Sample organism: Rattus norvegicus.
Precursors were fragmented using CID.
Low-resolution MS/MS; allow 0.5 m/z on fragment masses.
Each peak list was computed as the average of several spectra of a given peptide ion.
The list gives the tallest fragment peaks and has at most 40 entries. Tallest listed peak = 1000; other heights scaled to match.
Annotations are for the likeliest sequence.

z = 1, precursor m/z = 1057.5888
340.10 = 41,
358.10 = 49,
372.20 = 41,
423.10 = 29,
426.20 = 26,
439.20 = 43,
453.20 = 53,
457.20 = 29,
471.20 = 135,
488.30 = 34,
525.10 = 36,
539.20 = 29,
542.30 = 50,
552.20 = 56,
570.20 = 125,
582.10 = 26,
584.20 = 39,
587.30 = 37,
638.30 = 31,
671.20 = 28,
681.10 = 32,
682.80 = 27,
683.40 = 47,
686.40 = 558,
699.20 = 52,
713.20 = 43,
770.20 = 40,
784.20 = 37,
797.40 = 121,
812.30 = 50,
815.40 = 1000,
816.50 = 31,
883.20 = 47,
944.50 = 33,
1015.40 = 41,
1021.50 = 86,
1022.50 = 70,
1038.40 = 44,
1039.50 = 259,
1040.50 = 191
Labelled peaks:
815.40 → y7
686.40 → y6
1039.50 → p-H2O
471.20 → b4
570.20 → b5
797.40 → y7-H2O
816.50 → y7 13C
Suggested sequence: IEEVVLEAR, almost certain, 99%
Elemental formula: C46H80N12O16; Theoretical neutral mass: 1056.5815 Da; Share of listed intensity explained: 60%; Cleavages seen: 4 of 8; Order not fixed by the main ion series: I1-E2, L6-R9